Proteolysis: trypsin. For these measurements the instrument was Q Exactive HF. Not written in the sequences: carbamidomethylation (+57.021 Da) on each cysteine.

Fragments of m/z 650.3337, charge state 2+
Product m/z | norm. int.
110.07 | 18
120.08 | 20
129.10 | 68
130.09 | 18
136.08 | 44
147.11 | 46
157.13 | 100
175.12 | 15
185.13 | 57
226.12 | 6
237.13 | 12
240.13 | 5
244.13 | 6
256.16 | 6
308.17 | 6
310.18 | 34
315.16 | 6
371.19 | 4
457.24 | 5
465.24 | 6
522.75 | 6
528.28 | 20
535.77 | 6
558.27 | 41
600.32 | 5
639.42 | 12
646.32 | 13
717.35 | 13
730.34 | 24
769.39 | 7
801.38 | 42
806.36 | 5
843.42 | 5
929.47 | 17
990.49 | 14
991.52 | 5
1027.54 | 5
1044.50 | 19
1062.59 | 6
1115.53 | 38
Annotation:
147.11 → y1+ +K
310.18 → y2+ +Y
457.24 → y3+ +F
528.28 → y4+ +A
730.34 → y6+ +SD
801.38 → y7+ +A
929.47 → y8+ +K
465.24 → y8++
1044.50 → y9+ +D
522.75 → y9++
1115.53 → y10+ +A
558.27 → y10++
185.13 → b2+ +AL
256.16 → b3+ +A
371.19 → b4+ +D
843.42 → b9+
990.49 → b10+ +F
129.10 → y1-H2O+
130.09 → y1-NH3+
157.13 → a2+
244.13 → internal-DK
315.16 → internal-ADK
120.08 → F immonium
136.08 → Y immonium
Top candidate: ALADKASDAFYK (confidence 0.99)
Monoisotopic mass: 1298.6507 Da; Error: +1.7 ppm; Share of listed intensity explained: 82%; Backbone bonds with an ion: 9 of 11; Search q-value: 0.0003; Residues whose order the peaks leave open: A1-L2, S7-D8